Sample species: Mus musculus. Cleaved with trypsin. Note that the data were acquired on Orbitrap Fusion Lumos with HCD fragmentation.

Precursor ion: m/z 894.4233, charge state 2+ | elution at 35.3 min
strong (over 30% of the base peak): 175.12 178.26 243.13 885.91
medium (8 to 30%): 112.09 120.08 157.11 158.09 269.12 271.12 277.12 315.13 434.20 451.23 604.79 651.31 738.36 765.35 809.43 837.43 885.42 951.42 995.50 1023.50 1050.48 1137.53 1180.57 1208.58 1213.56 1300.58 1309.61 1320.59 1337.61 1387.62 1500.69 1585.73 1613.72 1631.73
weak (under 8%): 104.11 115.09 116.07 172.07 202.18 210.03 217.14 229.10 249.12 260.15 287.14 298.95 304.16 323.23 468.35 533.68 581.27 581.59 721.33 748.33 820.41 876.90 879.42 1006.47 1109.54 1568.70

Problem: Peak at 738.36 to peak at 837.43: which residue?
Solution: The step is 99.07; valine (V) has residue mass 99.07 and matches it.

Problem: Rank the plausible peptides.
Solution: RMISSYVGENAEFER, 99%

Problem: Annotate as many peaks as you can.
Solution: {"y1+": 175.12, "y2+": 304.16, "y3+": 451.23, "y5+": 651.31, "y6+": 765.35, "y8+": 951.42, "y9+": 1050.48, "y10+": 1213.56, "y11+": 1300.58, "y12+": 1387.62, "y13+": 1500.69, "y14+": 1631.73, "b6+": 738.36, "b7+": 837.43, "b9+": 1023.50, "b10+": 1137.53, "b11+": 1208.58, "b11++": 604.79, "b12+": 1337.61, "b14+": 1613.72, "y1-H2O+": 157.11, "y1-NH3+": 158.09, "y2-NH3+": 287.14, "y3-NH3+": 434.20, "y6-NH3+": 748.33, "b2-NH3+": 271.12, "b6-NH3+": 721.33, "b7-NH3+": 820.41, "b9-NH3+": 1006.47, "b12-NH3+": 1320.59, "a2+": 260.15, "a7+": 809.43, "a9+": 995.50, "a10+": 1109.54, "a11+": 1180.57, "a12+": 1309.61, "a14+": 1585.73, "precursor-H2O++": 885.42, "precursor-NH3++": 885.91, "int(EF-CO)": 249.12, "int(EF)": 277.12, "int(ENA)": 315.13, "Imm-R-NH3": 112.09, "Imm-F": 120.08}

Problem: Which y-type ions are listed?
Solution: y1, y2, y3, y5, y6, y8, y9, y10, y11, y12, y13 and y14.

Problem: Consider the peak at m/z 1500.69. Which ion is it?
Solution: Peak at m/z 1500.69, assigned y13+: the last 13 residues (ISSYVGENAEFER), charge 1+.

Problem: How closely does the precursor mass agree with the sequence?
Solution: By calculation the m/z is 894.4227, which means an error of +0.7 ppm.

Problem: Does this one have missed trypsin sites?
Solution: The chain stayed uncut after R1, which makes 1.